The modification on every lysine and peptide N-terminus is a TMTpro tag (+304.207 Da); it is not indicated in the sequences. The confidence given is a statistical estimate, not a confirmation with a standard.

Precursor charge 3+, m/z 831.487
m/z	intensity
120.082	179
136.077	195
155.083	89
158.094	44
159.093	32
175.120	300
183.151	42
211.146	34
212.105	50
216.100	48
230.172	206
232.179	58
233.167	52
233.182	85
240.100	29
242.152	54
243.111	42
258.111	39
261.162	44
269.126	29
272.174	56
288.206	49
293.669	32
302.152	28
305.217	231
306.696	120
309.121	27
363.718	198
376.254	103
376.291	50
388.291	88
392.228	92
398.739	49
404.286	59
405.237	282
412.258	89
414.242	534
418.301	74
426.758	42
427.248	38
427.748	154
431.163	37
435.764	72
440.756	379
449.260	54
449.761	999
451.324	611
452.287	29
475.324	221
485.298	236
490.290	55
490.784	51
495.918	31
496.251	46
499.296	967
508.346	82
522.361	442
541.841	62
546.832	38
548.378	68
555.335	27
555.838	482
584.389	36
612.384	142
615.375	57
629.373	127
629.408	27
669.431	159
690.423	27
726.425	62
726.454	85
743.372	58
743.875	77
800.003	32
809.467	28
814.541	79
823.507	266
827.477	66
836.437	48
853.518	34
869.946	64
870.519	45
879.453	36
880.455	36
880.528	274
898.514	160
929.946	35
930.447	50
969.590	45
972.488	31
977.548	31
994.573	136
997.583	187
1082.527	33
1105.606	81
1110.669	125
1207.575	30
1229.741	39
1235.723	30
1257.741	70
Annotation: 451.324 y1, 522.361 y2, 669.431 y3, 726.454 y4, 823.507 y5, 412.258 y5++, 880.528 y6, 994.573 y7, 1235.723 y9, 376.254 b1, 475.324 b2, 612.384 b3, 306.696 b3++, 726.425 b4, 363.718 b4++, 827.477 b5, 414.242 b5++, 898.514 b6, 449.761 b6++, 997.583 b7, 499.296 b7++, 1110.669 b8, 555.838 b8++, 1257.741 b9, 629.373 b9++, 977.548 y7-NH3, 1105.606 y8-NH3, 809.467 b5-H2O, 405.237 b5-H2O++, 440.756 b6-H2O++, 490.290 b7-H2O++, 490.784 b7-NH3++, 546.832 b8-H2O++, 584.389 a3, 870.519 a6, 969.590 a7, 1229.741 a9, 155.083 int GP, 212.105 int GPG, 216.100 int NT, 233.167 int LF-CO, 242.152 int LQ, 243.111 int QN, 261.162 int LF, 269.126 int NGP, 302.152 int PGF, 120.082 Imm-F, 305.217 tag ion
Best candidate: AVHNTAVLFLQNGPGFAK (confidence 99%)
Formula: C103[13C]14H184N26[15N]4O29
Calculated mass: 2491.4197 Da
Intensity explained: 72%
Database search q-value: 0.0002
Precursor neutral mass: 2491.439 Da

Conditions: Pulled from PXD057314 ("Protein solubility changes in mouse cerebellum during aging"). Sample species: Mus musculus. Tissue fractions separated on short gels, in-gel trypsin digestion, TMT 18-plex labelling, pooling, basic pH RP offline fractionation, then nano C18 RP LC-MS/MS (90 min) on Orbitrap Exploris 480 in data-dependent HCD mode. Recorded for this sample: run type: fraction series; material: cerebellum; fraction: 42. The enzyme used for digestion was trypsin. Setup: Orbitrap Exploris 480, HCD.